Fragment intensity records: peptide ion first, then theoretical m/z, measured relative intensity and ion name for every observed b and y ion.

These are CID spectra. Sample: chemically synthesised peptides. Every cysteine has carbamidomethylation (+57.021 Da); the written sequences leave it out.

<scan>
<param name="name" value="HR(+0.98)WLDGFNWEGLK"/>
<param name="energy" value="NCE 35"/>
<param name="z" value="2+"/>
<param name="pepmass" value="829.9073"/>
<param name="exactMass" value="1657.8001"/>
<masses>295.151 317.218 446.261 481.231 594.315 607.281 632.340 682.835 700.313 709.342 746.383 756.855 761.378 766.363 893.452 913.432 950.473 1027.474 1065.500 1178.584 1213.554 1342.596 1364.663 1512.702 1521.749</masses>
<heights>0.12 0.10 0.06 0.03 0.05 0.01 0.07 0.02 0.02 0.20 0.05 0.01 0.09 0.01 0.01 0.03 0.44 0.04 0.21 0.24 0.02 0.07 1.00 0.05 0.02</heights>
<ion>"b_2" "y_3" "y_4" "b_3" "b_4" "b_9++" "y_5" "y_11++" "b_11++" "b_5" "y_6" "b_12++" "y_12++" "b_6" "y_7" "b_7" "y_8" "b_8" "y_9" "y_10" "b_9" "b_10" "y_11" "b_12" "y_12"</ion>
</scan>

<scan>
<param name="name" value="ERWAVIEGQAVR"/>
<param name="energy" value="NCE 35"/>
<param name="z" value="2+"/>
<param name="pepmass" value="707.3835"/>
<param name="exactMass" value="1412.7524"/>
<masses>274.187 286.151 345.224 472.230 473.283 530.305 535.275 543.267 570.793 642.336 642.862 659.347 755.420 772.431 871.500 884.462 941.484 942.537 1069.542 1128.616 1140.580 1239.648</masses>
<heights>0.01 0.06 0.01 0.01 0.01 0.35 0.01 0.02 0.03 0.05 1.00 0.13 0.10 0.22 0.12 0.27 0.02 0.13 0.05 0.32 0.07 0.13</heights>
<ion>"y_2" "b_2" "y_3" "b_3" "y_4" "y_5" "b_9++" "b_4" "b_10++" "b_5" "y_11++" "y_6" "b_6" "y_7" "y_8" "b_7" "b_8" "y_9" "b_9" "y_10" "b_10" "b_11"</ion>
</scan>

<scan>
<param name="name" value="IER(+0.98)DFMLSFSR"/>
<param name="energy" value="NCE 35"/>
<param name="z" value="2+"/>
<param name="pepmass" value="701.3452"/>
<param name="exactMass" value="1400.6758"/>
<masses>243.134 262.151 305.171 331.661 370.692 400.219 409.219 444.226 453.723 496.251 497.239 501.739 515.246 580.282 609.336 614.289 644.803 662.314 740.376 793.355 887.444 906.439 993.471 1002.471 1140.539 1159.556 1227.571 1288.599</masses>
<heights>0.20 0.12 0.02 0.02 0.03 0.17 0.42 0.09 0.04 1.00 0.23 0.05 0.15 0.75 0.68 0.22 0.51 0.52 0.46 0.10 0.44 0.23 0.09 0.64 0.14 0.36 0.10 0.04</heights>
<ion>"b_2" "y_2" "y_5++" "b_5++" "y_6++" "b_3" "y_3" "y_7++" "b_7++" "y_4" "b_8++" "y_8++" "b_4" "y_9++" "y_5" "b_10++" "y_10++" "b_5" "y_6" "b_6" "y_7" "b_7" "b_8" "y_8" "b_9" "y_9" "b_10" "y_10"</ion>
</scan>

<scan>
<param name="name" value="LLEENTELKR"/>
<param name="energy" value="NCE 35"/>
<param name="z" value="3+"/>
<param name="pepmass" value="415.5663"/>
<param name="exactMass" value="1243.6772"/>
<masses>227.175 380.719 445.241 509.762 566.304</masses>
<heights>0.10 0.01 0.06 1.00 0.13</heights>
<ion>"b_2" "y_6++" "y_7++" "y_8++" "y_9++"</ion>
</scan>

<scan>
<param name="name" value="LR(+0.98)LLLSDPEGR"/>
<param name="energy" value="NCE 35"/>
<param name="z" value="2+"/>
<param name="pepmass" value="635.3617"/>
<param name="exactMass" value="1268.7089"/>
<masses>232.140 271.176 287.135 305.718 330.651 349.234 361.183 384.261 387.193 443.735 455.274 458.236 497.345 500.277 519.795 548.306 573.263 578.820 610.429 660.295 697.461 773.379 812.488 886.463 909.540 999.547 1038.583 1095.604</masses>
<heights>0.04 0.33 0.05 0.01 0.04 0.02 0.03 0.42 0.02 0.03 0.03 0.59 0.25 0.13 0.02 0.07 0.41 0.08 0.33 0.93 0.13 0.80 0.35 0.65 0.06 1.00 0.02 0.04</heights>
<ion>"y_2" "b_2" "y_5++" "b_5++" "y_6++" "b_6++" "y_3" "b_3" "y_7++" "y_8++" "b_8++" "y_4" "b_4" "y_9++" "b_9++" "b_10++" "y_5" "y_10++" "b_5" "y_6" "b_6" "y_7" "b_7" "y_8" "b_8" "y_9" "b_9" "b_10"</ion>
</scan>

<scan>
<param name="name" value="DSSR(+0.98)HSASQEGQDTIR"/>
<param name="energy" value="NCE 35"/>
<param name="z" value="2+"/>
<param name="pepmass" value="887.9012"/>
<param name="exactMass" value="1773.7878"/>
<masses>290.098 389.251 504.278 584.242 632.336 664.813 671.274 689.358 742.311 743.356 786.872 800.845 818.400 829.344 830.388 946.459 957.402 1033.491 1086.445 1104.528 1191.560 1271.525 1328.619 1386.552 1600.683</masses>
<heights>0.02 0.10 0.05 0.02 0.02 1.00 0.04 0.16 0.04 0.04 0.06 0.01 0.11 0.02 0.28 0.06 0.02 0.18 0.06 0.15 0.30 0.02 0.59 0.06 0.02</heights>
<ion>"b_3" "y_3" "y_4" "b_5" "y_5" "y_12++" "b_6" "y_6" "b_7" "y_13++" "y_14++" "b_15++" "y_7" "b_8" "y_15++" "y_8" "b_9" "y_9" "b_10" "y_10" "y_11" "b_12" "y_12" "b_13" "b_15"</ion>
</scan>

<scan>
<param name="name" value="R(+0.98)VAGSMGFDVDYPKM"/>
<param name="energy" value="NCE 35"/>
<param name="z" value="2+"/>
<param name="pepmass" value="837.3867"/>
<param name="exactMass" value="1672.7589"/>
<masses>257.161 278.153 328.198 375.206 472.251 511.242 538.269 568.756 603.292 653.296 673.791 709.310 752.365 758.844 762.861 807.382 867.392 922.409 1014.460 1021.477 1071.482 1136.504 1202.522 1289.554 1299.567 1346.576 1396.620 1417.613 1516.681</masses>
<heights>0.04 0.09 0.06 1.00 0.02 0.01 0.59 0.03 0.03 0.43 0.04 0.31 0.19 0.13 0.03 0.34 0.31 0.06 0.17 0.11 0.76 0.33 0.36 0.21 0.45 0.36 0.01 0.60 0.02</heights>
<ion>"b_2" "y_2" "b_3" "y_3" "b_5" "b_10++" "y_4" "b_11++" "b_6" "y_5" "y_12++" "y_13++" "y_6" "y_14++" "b_14++" "b_8" "y_7" "b_9" "y_8" "b_10" "y_9" "b_11" "y_10" "y_11" "b_12" "y_12" "b_13" "y_13" "y_14"</ion>
</scan>

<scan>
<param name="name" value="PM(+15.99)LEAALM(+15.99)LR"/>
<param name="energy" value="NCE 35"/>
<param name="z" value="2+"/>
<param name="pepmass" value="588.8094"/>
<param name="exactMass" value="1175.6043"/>
<masses>175.119 245.095 288.203 358.180 435.238 466.765 487.222 540.283 548.323 558.259 619.360 629.296 690.397 742.380 819.439 889.416 932.523 1002.500 1079.559</masses>
<heights>0.02 0.38 0.05 0.19 0.12 0.03 0.21 0.12 0.29 0.15 0.27 0.09 0.51 0.07 0.48 0.04 1.00 0.03 0.07</heights>
<ion>"y_1" "b_2" "y_2" "b_3" "y_3" "y_8++" "b_4" "y_9++" "y_4" "b_5" "y_5" "b_6" "y_6" "b_7" "y_7" "b_8" "y_8" "b_9" "y_9"</ion>
</scan>

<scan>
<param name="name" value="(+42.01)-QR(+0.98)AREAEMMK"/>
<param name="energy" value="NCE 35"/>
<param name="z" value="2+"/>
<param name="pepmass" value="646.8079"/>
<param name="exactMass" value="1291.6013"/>
<masses>278.153 328.162 378.193 399.199 409.194 442.715 483.231 538.236 555.300 561.773 609.273 684.342 738.316 755.379 884.422 894.417 965.454 1015.463 1122.539 1146.503</masses>
<heights>0.21 0.01 0.01 0.02 0.50 0.09 0.11 0.09 0.05 0.14 0.19 0.14 0.09 0.14 1.00 0.08 0.21 0.81 0.07 0.72</heights>
<ion>"y_2" "b_2" "b_6++" "b_3" "y_3" "b_7++" "y_8++" "y_4" "b_4" "y_9++" "y_5" "b_5" "y_6" "b_6" "b_7" "y_7" "y_8" "b_8" "y_9" "b_9"</ion>
</scan>

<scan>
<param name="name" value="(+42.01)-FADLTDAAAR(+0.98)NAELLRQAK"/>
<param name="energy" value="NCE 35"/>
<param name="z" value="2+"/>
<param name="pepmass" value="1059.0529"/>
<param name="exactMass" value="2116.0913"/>
<masses>346.208 376.150 489.234 502.310 590.282 600.346 615.394 630.796 635.865 671.383 705.309 706.902 728.478 751.860 764.416 776.346 808.402 814.939 847.383 857.520 871.481 918.420 928.557 964.513 986.000 1042.600 1075.505 1199.686 1260.585 1270.723 1341.760 1412.797 1502.712 1527.824 1615.796 1628.871 1771.897 1970.993</masses>
<heights>0.01 0.08 0.16 0.12 0.23 0.02 0.14 0.03 0.01 0.04 0.06 0.30 0.27 0.02 0.05 0.46 0.03 0.03 0.35 0.17 0.30 0.12 0.25 0.17 0.03 1.00 0.01 0.12 0.11 0.12 0.13 0.08 0.02 0.06 0.02 0.05 0.02 0.01</heights>
<ion>"y_3" "b_3" "b_4" "y_4" "b_5" "y_10++" "y_5" "b_12++" "y_11++" "y_12++" "b_6" "y_13++" "y_6" "b_14++" "y_14++" "b_7" "b_15++" "y_15++" "b_8" "y_7" "y_16++" "b_9" "y_8" "y_18++" "b_18++" "y_9" "b_10" "y_10" "b_12" "y_11" "y_12" "y_13" "b_14" "y_14" "b_15" "y_15" "b_16" "b_18"</ion>
</scan>

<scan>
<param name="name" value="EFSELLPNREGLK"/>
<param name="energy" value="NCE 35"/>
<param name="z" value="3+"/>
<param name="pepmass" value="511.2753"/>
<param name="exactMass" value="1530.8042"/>
<masses>260.197 277.118 364.150 407.233 463.775 493.193 520.317 584.838 602.362 628.354 636.815 693.357 701.888</masses>
<heights>0.02 0.01 0.01 1.00 0.58 0.28 0.59 0.21 0.03 0.11 0.02 0.07 0.13</heights>
<ion>"y_2" "b_2" "b_3" "y_7++" "y_8++" "b_4" "y_9++" "y_10++" "y_5" "y_11++" "b_11++" "b_12++" "y_12++"</ion>
</scan>